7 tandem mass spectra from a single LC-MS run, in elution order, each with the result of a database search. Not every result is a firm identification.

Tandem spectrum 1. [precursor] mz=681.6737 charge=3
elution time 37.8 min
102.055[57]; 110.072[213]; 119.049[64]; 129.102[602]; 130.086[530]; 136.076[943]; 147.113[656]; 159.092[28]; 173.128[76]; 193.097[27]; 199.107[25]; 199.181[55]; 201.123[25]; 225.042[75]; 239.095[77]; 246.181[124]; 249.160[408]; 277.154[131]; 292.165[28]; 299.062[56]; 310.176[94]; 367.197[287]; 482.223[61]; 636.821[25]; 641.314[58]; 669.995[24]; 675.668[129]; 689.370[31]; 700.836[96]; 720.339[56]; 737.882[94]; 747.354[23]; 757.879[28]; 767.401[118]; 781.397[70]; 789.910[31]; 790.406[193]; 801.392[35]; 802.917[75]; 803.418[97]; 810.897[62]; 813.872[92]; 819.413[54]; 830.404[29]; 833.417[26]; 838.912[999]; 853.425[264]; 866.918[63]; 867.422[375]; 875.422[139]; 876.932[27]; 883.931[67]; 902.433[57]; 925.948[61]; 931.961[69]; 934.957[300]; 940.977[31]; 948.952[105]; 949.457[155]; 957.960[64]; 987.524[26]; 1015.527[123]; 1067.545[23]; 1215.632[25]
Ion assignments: 102.06 is imm. E | 129.10 is y1-H2O | 130.09 is y1-NH3 | 136.08 is imm. Y | 147.11 is y1 | 249.16 is a2 | 277.15 is b2 | 292.17 is y2-H2O | 310.18 is y2 | 367.20 is y3 | 482.22 is y4 | 675.67 is prec-H2O^3 | 737.88 is b12^2 | 781.40 is b13^2 | 810.90 is y14-NH3^2 | 819.41 is y14^2 | 830.40 is b14-NH3^2 | 838.91 is b14^2 | 867.42 is b15^2 | 875.42 is y15-NH3^2 | 883.93 is y15^2 | 931.96 is y16-NH3^2 | 948.95 is b16^2 | 949.46 is b16^2 M+1 | 1215.63 is b10-NH3
Peptide call: YIEAC(cam)ARRIVQNSN(deam)GYK (very likely)
Modifications: carbamidomethylation on C5 and deamidation on N14
Monoisotopic mass: 2042.0004 Da
Backbone bonds with an ion: 7 of 16
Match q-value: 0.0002
From protein: UDP-glucose 6-dehydrogenase (Ugdh, O70475)

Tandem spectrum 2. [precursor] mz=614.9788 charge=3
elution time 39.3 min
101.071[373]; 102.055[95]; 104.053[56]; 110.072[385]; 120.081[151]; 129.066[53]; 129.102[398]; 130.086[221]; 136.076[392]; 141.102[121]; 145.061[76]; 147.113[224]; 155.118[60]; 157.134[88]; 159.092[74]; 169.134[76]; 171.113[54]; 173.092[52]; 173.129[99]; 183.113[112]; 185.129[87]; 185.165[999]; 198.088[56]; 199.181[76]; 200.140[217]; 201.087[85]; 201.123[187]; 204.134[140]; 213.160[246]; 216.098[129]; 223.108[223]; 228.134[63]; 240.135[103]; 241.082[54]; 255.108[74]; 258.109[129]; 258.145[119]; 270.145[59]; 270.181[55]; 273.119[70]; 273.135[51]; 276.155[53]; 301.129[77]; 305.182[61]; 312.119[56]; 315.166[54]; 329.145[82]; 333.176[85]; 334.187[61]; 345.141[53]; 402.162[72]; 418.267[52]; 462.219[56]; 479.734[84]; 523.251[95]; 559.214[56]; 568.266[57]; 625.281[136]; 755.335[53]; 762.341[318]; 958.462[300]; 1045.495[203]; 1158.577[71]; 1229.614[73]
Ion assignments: 101.07 is imm. Q | 102.06 is imm. E | 110.07 is imm. H | 129.10 is y1-H2O | 130.09 is y1-NH3 | 136.08 is imm. Y | 145.06 is internal GS | 147.11 is y1 | 157.13 is internal AL-CO | 171.11 is internal LG | 173.09 is internal EA-CO | 173.13 is internal LS-CO | 183.11 is internal LS-H2O | 185.13 is internal AL | 185.17 is a2 | 198.09 is internal SQ-H2O | 201.09 is internal EA | 201.12 is internal LS | 213.16 is b2 | 216.10 is internal SQ | 240.14 is internal LGS-H2O | 255.11 is internal GSQ-H2O | 258.11 is internal QE | 258.15 is internal LGS | 270.18 is b3 | 273.12 is internal GSQ | 273.14 is internal HY-CO | 301.13 is internal HY | 315.17 is y2-H2O | 329.15 is internal QEA | 333.18 is y2 | 334.19 is internal PVH | 345.14 is internal SQE | 402.16 is internal GSQE | 462.22 is y3 | 479.73 is y7^2 | 523.25 is y8^2 | 625.28 is y4 | 762.34 is y5 | 958.46 is y7 | 1045.50 is y8 | 1158.58 is y9 | 1229.61 is y10
Peptide call: VLGSQEALSPVHYEE(cam)K (toss-up); else VLGSQEALSPVHYE(cam)EK (long shot)

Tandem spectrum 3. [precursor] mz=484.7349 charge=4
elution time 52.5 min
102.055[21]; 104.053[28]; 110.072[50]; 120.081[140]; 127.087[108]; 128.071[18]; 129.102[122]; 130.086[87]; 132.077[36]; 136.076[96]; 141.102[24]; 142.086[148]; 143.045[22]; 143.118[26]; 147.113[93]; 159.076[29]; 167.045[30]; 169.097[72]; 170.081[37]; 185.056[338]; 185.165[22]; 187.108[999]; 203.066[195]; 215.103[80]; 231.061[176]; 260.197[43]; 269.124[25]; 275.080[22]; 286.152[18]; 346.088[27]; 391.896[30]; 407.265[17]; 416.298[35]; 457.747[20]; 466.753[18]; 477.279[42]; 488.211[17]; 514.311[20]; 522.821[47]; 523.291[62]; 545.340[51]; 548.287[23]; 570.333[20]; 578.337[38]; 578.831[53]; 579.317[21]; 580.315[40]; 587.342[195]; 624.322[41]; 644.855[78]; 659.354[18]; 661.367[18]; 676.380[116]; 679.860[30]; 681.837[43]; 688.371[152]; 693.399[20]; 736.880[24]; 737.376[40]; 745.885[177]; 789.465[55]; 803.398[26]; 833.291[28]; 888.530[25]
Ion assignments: 102.06 is imm. E | 104.05 is imm. M | 129.10 is y1-H2O | 130.09 is y1-NH3 | 147.11 is y1 | 185.06 is internal DS-H2O | 187.11 is a2 | 203.07 is internal DS | 215.10 is b2 | 231.06 is internal DD | 260.20 is y2 | 286.15 is internal ER | 346.09 is internal DDD | 391.90 is y9^3 | 416.30 is y3 | 488.21 is internal SDER | 514.31 is y8-NH3^2 | 522.82 is y8^2 | 545.34 is y4 | 578.34 is y9-H2O^2 | 578.83 is y9-NH3^2 | 587.34 is y9^2 | 644.86 is y10^2 | 659.35 is y5-NH3 | 676.38 is y5 | 679.86 is y11-NH3^2 | 688.37 is y11^2 | 736.88 is y12-H2O^2 | 737.38 is y12-NH3^2 | 745.89 is y12^2 | 789.47 is y6 | 803.40 is y13^2 | 888.53 is y7
Peptide call: DVDDDSDERVLMERLK as its M+1 isotope (near certain)
Modifications: none
Monoisotopic mass: 1933.9051 Da
Backbone bonds with an ion: 14 of 15
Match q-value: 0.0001
From protein: ATP-binding cassette sub-family F member 1 (Abcf1, Q6P542)

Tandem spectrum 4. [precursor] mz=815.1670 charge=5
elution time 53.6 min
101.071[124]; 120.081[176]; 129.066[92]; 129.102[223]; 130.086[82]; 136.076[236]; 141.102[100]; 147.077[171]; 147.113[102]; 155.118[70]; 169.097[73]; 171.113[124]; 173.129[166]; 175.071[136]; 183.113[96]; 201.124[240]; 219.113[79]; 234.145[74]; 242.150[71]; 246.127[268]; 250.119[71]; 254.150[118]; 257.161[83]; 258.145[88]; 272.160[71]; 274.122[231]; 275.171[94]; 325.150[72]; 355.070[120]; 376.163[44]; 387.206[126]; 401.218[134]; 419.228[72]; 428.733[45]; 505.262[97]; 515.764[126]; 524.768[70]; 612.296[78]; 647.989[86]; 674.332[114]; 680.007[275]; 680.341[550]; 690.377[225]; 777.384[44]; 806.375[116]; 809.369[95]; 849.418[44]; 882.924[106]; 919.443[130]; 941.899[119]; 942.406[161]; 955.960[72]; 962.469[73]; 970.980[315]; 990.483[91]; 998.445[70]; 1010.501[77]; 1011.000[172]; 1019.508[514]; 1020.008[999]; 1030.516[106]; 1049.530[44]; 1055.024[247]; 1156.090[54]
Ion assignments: 101.07 is imm. Q | 120.08 is imm. F | 129.10 is y1-H2O | 130.09 is y1-NH3 | 136.08 is imm. Y | 147.08 is a2 | 147.11 is y1 | 175.07 is b2 | 234.15 is y2 | 806.38 is y14^2 | 941.90 is b18^2 | 942.41 is b18^2 M+1 | 998.45 is b19^2
Peptide call: SSQSSTLSHSNRGSMYDGLADNYNNYGTTSRSSYFSK as its M+2 isotope (toss-up)

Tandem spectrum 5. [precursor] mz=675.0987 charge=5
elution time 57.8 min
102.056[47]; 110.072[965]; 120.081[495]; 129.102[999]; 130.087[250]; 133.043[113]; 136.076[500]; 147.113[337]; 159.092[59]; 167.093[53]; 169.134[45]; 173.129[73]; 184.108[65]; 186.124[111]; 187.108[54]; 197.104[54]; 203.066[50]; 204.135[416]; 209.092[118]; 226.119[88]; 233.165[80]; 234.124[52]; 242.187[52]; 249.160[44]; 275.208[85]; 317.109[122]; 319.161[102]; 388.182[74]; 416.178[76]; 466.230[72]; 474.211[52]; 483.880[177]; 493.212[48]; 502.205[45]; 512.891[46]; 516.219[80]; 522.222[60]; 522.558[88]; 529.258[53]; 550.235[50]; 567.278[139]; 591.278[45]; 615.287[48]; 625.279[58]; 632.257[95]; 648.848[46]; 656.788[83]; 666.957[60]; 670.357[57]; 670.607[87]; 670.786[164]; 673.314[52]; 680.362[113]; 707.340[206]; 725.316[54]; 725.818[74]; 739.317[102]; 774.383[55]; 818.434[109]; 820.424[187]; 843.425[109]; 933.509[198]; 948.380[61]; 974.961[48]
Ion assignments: 102.06 is imm. E | 110.07 is imm. H | 120.08 is imm. F | 129.10 is y1-H2O | 130.09 is y1-NH3 | 133.04 is imm. C(cam) | 136.08 is imm. Y | 147.11 is y1 | 159.09 is imm. W | 186.12 is y2-H2O | 187.11 is y2-NH3 | 197.10 is b2-NH3 | 204.14 is y2 | 319.16 is y3 | 466.23 is y4 | 493.21 is b11^3 | 522.22 is b12^3 | 522.56 is b12^3 M+1 | 567.28 is y5 | 591.28 is y11^2 | 632.26 is internal RWEC(cam) | 670.79 is b10^2 | 680.36 is y6 | 739.32 is b11^2 | 843.43 is y7 | 948.38 is b15-NH3^2
Peptide call: GRWEC(cam)TRYAC(cam)HSTC(cam)SIYGSGHYITFDGK as its M+2 isotope (very likely)
Modifications: carbamidomethylation on C5, carbamidomethylation on C10 and carbamidomethylation on C14
Monoisotopic mass: 3368.4550 Da
Backbone bonds with an ion: 11 of 27
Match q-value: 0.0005
From protein: Mucin-2 (Muc2, Q80Z19)

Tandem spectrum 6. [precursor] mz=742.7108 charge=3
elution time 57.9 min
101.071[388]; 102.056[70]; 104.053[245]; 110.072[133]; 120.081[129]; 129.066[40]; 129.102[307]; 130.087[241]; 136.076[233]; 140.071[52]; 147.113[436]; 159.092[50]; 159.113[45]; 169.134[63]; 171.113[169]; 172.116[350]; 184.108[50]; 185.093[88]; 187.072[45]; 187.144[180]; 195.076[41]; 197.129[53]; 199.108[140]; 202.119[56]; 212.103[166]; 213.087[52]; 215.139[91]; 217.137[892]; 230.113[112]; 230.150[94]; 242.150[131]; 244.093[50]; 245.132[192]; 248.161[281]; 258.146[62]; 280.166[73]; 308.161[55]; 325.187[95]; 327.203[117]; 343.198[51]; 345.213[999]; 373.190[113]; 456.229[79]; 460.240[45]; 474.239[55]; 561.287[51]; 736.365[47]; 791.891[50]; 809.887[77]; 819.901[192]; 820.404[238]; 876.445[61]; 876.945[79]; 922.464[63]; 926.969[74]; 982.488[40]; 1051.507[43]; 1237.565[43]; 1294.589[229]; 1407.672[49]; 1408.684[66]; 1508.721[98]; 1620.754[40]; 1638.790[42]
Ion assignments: 101.07 is imm. Q | 102.06 is imm. E | 104.05 is imm. M | 129.10 is y1-H2O | 130.09 is y1-NH3 | 136.08 is imm. Y | 147.11 is y1 | 171.11 is internal LG | 185.09 is internal DP-CO | 187.07 is internal GE | 187.14 is internal TL-CO | 197.13 is internal TL-H2O | 199.11 is internal PT | 202.12 is internal QT-CO | 212.10 is internal QT-H2O | 213.09 is internal DP | 215.14 is internal TL | 217.14 is a2 | 230.11 is internal QT | 230.15 is y2-H2O | 242.15 is internal LQ | 244.09 is internal GGE | 245.13 is b2 | 248.16 is y2 | 325.19 is internal LQT-H2O | 327.20 is y3-H2O | 343.20 is internal LQT | 345.21 is y3 | 373.19 is b3 | 456.23 is b4-H2O | 460.24 is y4 | 474.24 is b4 | 561.29 is y5 | 819.90 is y15^2 | 820.40 is y7-NH3 | 876.45 is y16^2 | 876.95 is y16^2 M+1 | 926.97 is y17^2 | 982.49 is y18-NH3^2 | 1638.79 is y15
Peptide call: MLQTLGGEESVSRIYTDPTK as its M+1 isotope (very likely)
Modifications: none
Monoisotopic mass: 2224.1045 Da
Backbone bonds with an ion: 9 of 19
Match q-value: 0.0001
From protein: General transcription factor 3C polypeptide 5 (Gtf3c5, Q8R2T8)

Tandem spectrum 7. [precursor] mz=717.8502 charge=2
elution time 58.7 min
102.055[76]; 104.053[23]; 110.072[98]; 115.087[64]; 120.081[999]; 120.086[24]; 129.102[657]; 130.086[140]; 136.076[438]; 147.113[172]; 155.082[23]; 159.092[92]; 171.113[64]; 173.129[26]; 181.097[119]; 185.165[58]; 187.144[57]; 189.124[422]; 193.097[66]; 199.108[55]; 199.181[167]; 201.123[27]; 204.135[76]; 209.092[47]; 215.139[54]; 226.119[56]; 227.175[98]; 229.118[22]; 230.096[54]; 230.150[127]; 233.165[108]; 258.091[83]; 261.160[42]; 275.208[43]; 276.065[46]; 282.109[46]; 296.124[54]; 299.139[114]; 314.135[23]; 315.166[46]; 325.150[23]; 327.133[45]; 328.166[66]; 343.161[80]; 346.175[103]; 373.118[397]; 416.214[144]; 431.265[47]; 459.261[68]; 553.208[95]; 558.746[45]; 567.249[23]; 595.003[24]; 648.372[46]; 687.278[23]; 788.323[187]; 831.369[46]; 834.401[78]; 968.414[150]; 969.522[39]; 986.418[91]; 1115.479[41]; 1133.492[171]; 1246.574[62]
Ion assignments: 102.06 is imm. E | 120.08 is imm. F | 171.11 is y2-H2O | 189.12 is y2 | 230.15 is b2 | 296.12 is internal DPT-H2O | 314.14 is internal DPT | 315.17 is internal KGE | 328.17 is internal PTF-H2O | 346.18 is internal PTF | 373.12 is internal PC(cam)D | 416.21 is b4 | 431.27 is y4-H2O | 459.26 is internal PTFI | 567.25 is b10^2 | 788.32 is b7 | 968.41 is b9-H2O | 986.42 is b9 | 1115.48 is b10-H2O | 1133.49 is b10 | 1246.57 is b11
Peptide call: TKGEPC(cam)DPTFILG (near certain)
Modifications: carbamidomethylation on C6
Monoisotopic mass: 1433.6861 Da
Backbone bonds with an ion: 6 of 12
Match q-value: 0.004
From protein: unspecific monooxygenase (Cyp2c65, Q148B1)

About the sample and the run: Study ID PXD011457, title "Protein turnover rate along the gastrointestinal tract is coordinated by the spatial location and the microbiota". Organism of origin: Mus musculus. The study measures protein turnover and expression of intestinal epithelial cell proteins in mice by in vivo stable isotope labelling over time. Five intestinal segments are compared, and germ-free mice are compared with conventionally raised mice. Conditions of this sample: fraction: SAX fraction pH 3. The peptides result from digestion with trypsin. Tandem mass spectra were obtained by HCD.